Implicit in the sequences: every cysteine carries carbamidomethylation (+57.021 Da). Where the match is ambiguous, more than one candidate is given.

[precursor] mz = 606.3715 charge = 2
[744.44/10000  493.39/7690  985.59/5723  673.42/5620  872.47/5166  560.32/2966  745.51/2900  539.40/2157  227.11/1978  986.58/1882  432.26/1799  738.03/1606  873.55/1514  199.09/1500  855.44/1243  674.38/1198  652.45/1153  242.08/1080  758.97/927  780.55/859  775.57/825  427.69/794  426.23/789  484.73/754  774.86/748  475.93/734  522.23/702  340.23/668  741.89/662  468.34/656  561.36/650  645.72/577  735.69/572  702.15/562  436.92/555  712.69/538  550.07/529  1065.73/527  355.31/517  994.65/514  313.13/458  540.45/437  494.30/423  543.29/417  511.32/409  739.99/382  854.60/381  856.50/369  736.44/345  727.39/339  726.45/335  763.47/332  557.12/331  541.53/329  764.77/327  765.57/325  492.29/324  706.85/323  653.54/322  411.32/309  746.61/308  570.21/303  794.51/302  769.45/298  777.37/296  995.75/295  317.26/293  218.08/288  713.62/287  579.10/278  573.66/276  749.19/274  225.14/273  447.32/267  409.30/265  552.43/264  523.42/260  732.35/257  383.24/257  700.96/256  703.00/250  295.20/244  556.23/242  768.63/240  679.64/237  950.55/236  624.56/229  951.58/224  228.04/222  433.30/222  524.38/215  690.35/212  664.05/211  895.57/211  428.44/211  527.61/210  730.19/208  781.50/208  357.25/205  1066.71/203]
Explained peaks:
- y2, 218.08
- y3, 317.26
- y4, 432.26
- y5, 560.32
- y6, 673.42
- y7, 744.44
- y8, 872.47
- y9, 985.59
- y9(2+), 493.39
- b2, 227.11
- b3, 340.23
- b4, 468.34
- b5, 539.40
- b6, 652.45
- b7, 780.55
- b8, 895.57
- b9, 994.65
- b10, 1065.73
- y5-NH3, 543.29
- y7-H2O, 726.45
- y7-NH3, 727.39
- y8-NH3, 855.44
- b7-NH3, 763.47
- a2, 199.09
- y4 M+1, 433.30
- b5 M+1, 540.45
- y5 M+1, 561.36
- b6 M+1, 653.54
- y6 M+1, 674.38
- y7 M+1, 745.51
- b7 M+1, 781.50
- y8-NH3 M+1, 856.50
- y8 M+1, 873.55
- y9 M+1, 986.58
- b9 M+1, 995.75
- b10 M+1, 1066.71
Possible sequences:
* LIIQAIQDVAK, probability 99%
PTMs: none; Elemental formula: C55H98N14O16; Calculated monoisotopic mass: 1210.7285 Da; Mass error: -0.1 ppm; Explained intensity: 70%; Cleavages seen: 9 of 10; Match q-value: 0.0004; Organism: Mesomycoplasma hyopneumoniae; Measured neutral mass: 1210.728 Da

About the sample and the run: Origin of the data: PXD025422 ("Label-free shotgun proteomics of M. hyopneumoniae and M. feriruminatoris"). The study's record names Mesomycoplasma hyopneumoniae 232 and Mycoplasma feriruminatoris. Sample details: strain: 232; material: cells; medium: Hayflick medium without glucose with 0.5% sodium pyruvate; time: 48 h growth. Proteins were proteolysed with trypsin. Acquisition details: instrument LTQ Orbitrap Velos, fragmentation CID. Low-resolution MS/MS; allow 0.5 m/z on fragment masses.